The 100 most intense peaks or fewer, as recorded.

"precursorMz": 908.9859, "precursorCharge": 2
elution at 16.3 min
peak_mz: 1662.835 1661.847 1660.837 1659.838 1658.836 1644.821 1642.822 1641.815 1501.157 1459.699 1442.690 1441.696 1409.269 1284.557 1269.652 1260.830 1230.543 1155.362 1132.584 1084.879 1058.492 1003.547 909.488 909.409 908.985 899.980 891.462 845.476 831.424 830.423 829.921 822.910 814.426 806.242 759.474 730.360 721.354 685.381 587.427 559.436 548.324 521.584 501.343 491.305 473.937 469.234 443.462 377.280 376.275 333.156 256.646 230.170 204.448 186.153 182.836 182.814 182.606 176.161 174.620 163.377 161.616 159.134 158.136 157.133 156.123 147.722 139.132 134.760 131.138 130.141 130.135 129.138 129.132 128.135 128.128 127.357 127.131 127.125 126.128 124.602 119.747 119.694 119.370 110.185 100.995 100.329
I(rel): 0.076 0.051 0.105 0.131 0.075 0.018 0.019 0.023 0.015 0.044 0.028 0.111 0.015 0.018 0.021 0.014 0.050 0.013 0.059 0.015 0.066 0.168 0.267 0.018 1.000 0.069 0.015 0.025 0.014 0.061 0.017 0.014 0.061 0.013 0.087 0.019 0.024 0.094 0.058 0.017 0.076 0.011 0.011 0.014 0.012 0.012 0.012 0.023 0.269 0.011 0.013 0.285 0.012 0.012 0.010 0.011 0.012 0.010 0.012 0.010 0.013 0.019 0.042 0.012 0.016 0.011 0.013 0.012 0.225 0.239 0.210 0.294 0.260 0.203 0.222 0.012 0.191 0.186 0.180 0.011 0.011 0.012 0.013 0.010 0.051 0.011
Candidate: [TMT6plex]-K[TMT6plex]GDEDEHGDK[TMT6plex]
ID confidence: confident
Modified residues: a TMT 6/10/11-plex tag on the N-terminus, a TMT 6/10/11-plex tag on K1 and a TMT 6/10/11-plex tag on K10
Chemical formula: C68[13C]12H128N17[15N]3O27
Calculated mass: 1815.9571 Da
Precursor mass error: +0.1 ppm
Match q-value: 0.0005
From protein: Probable ATP-dependent RNA helicase DDX23 (Ddx23, A6KC96)
Residues: 125-134
Annotated peaks:
- 908.99: prec++
- 129.14: reporter ion
- 230.17: cleaved tag
- 376.28: y1
- 909.49: prec++ isotope
- 129.13: reporter ion
- 130.14: reporter ion
- 131.14: reporter ion
- 128.13: reporter ion
- 130.14: reporter ion
- 128.14: reporter ion
- 127.13: reporter ion
- 127.13: reporter ion
- 126.13: reporter ion
- 1003.55: b5
- 1441.70: b9
- 685.38: y4
- 759.47: b3
- 548.32: y3
- 899.98: prec-H2O++
- 1058.49: y7
- 814.43: y5
- 1132.58: b6
- 587.43: b1
- 1230.54: y9
- 1442.69: b9 isotope
- 721.35: b9++
- 377.28: y1 isotope
- 1269.65: b7
- 559.44: a1
- 491.31: y2

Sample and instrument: The biological material was derived from Rattus norvegicus. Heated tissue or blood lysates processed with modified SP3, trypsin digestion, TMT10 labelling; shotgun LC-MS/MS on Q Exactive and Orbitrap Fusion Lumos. Peptides were generated by digestion with trypsin. The fragmentation method was HCD.